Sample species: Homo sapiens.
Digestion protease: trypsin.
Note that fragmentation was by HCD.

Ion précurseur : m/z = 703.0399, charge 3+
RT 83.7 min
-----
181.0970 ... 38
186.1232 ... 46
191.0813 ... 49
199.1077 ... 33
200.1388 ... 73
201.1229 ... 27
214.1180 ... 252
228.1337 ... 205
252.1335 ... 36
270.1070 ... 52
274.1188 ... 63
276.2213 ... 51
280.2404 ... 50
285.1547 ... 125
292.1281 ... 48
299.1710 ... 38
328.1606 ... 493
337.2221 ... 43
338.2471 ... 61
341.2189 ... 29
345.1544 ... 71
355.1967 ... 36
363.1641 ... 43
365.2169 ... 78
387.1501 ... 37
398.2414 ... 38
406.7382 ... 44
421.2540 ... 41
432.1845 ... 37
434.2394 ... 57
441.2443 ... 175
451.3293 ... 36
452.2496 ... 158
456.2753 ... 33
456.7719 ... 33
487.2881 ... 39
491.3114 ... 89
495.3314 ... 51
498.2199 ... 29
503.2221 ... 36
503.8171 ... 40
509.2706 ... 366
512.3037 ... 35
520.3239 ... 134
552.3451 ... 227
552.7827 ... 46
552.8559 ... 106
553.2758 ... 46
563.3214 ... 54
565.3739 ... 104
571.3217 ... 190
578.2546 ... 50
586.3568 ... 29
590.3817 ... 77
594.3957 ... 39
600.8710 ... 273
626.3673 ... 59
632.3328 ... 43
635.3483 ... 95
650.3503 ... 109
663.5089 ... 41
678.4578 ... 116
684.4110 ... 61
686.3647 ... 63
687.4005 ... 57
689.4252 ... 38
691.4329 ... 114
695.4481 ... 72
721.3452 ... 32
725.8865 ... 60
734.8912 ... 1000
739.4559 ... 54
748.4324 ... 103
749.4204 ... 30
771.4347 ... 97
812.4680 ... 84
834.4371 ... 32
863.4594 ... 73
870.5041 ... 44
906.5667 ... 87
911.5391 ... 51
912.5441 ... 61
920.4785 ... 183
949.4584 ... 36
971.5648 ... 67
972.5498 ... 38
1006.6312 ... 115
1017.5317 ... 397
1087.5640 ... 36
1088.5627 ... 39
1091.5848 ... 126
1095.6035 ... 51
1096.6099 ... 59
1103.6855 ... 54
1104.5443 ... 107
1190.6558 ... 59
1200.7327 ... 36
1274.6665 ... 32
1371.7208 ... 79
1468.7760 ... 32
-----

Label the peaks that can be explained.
{"internal-PT-H2O": 181.0970, "a2": 186.1232, "internal-PT": 199.1077, "internal-IN-CO": 200.1388, "internal-LS": 201.1229, "b2": 214.1180, "internal-IN": 228.1337, "internal-PPG": 252.1335, "internal-PGD": 270.1070, "b3": 328.1606, "internal-INL": 341.2189, "internal-PGLS": 355.1967, "internal-PPGL": 365.2169, "y3": 421.2540, "b4": 441.2443, "internal-PPGLS": 452.2496, "internal-PGDLD": 498.2199, "y9²⁺": 509.2706, "y4": 520.3239, "y10²⁺": 552.7827, "y5": 635.3483, "y13²⁺": 686.3647, "y14-H2O²⁺": 725.8865, "y14²⁺": 734.8912, "y6": 748.4324, "y7": 863.4594, "y8": 920.4785, "y9": 1017.5317, "y12": 1274.6665, "y13": 1371.7208, "y14": 1468.7760}

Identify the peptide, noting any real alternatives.
[+43.0058]-GINLPTPPGLSPGDLDVFVR (0.99)

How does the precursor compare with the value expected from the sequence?
Calculated m/z 703.0443 implies an error of -6.2 ppm.

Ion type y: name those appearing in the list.
y3, y4, y5, y6, y7, y8, y9, y10, y12, y13 and y14.

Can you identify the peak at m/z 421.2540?
The ion y3 gives the peak at m/z 421.2540; it corresponds to the last 3 residues (FVR), charge 1+.

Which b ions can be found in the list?
b2, b3 and b4.